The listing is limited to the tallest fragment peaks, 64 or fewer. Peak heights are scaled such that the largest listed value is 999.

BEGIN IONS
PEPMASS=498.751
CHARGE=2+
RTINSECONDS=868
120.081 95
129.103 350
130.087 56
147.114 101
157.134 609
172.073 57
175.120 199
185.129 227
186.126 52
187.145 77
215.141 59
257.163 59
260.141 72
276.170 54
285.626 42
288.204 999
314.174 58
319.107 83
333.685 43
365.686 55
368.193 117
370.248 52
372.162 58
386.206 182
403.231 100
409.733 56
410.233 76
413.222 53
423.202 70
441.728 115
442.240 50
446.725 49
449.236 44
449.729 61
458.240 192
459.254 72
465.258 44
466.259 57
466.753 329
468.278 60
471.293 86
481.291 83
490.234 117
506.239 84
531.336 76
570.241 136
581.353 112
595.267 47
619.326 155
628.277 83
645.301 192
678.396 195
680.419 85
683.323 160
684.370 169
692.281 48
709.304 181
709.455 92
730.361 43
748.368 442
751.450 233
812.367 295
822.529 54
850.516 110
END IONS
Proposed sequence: NGM(+15.99)FKDIR (confidence 99%)
Mods: oxidation on M3 | Chemical formula: C42H69N13O13S | Bond coverage: 6 of 7 | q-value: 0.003 | Neutral mass: 995.487 Da | Termini: one end was not made by the enzyme
Peak annotations:
y2 288.20
parent-CH4SO^2+ 466.75
y1 175.12
y5 678.40
b6-CH4SO 645.30
y3-NH3 386.21
b6 709.30
parent-NH3^2+ 490.23
y7^2+ 441.73
y3 403.23
Imm-F 120.08
b3 319.11
y4-H2O^2+ 257.16
b2 172.07
y7-CH4SO^2+ 409.73
y6^2+ 413.22
b6-NH3 692.28

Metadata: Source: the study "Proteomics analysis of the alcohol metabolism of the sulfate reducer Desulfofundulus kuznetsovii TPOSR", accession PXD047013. The sample analysed here came from Desulfofundulus sp. TPOSR. The sample was digested using trypsin. Spectra from Orbitrap Exploris 480, fragmentation method HCD.